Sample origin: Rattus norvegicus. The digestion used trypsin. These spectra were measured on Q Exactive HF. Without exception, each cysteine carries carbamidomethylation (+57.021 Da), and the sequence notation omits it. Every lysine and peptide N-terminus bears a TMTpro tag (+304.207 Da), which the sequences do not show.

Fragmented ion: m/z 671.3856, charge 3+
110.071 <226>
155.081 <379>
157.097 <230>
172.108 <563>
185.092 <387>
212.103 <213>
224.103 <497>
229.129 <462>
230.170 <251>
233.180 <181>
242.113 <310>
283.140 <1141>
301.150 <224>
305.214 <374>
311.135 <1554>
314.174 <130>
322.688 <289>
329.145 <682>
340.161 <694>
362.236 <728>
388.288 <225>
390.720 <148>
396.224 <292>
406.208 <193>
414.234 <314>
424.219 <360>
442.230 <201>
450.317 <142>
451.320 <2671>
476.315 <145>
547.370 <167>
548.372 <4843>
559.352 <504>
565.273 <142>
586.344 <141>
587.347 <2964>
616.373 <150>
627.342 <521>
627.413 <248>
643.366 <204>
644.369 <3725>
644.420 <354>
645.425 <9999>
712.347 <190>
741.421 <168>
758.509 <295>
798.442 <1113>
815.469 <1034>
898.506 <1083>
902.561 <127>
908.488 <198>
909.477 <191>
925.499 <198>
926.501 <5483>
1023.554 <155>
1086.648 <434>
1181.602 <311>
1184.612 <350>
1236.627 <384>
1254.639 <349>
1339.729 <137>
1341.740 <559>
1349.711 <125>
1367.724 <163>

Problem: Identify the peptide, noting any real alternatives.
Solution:
* GPQGPGQPSGSLPPK | 99%

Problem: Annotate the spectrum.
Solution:
- 645.425: y3
- 926.501: b7
- 548.372: y2
- 644.369: b4
- 587.347: b3
- 451.320: y1
- 283.140: internal PQG
- 798.442: b6
- 898.506: a7
- 362.236: b1
- 340.161: internal QGPG
- 329.145: internal PSGS
- 627.342: b4-17
- 559.352: a3
- 224.103: internal PSG-18
- 1086.648: y8
- 185.092: internal PS
- 1236.627: b11-18
- 155.081: internal GP
- 305.214: intact tag
- 1254.639: b11
- 242.113: internal PSG
- 758.509: y4
- 627.413: y3-18
- 157.097: internal PS-28
- 212.103: internal GPG
- 442.230: internal PSGSL
- 908.488: b7-18
- 909.477: b7-17
- 741.421: b5
- 1367.724: b12
- 1023.554: b8
- 616.373: a4
- 565.273: internal PQGPGQ
- 1339.729: a12
- 902.561: y6
- 1349.711: b12-18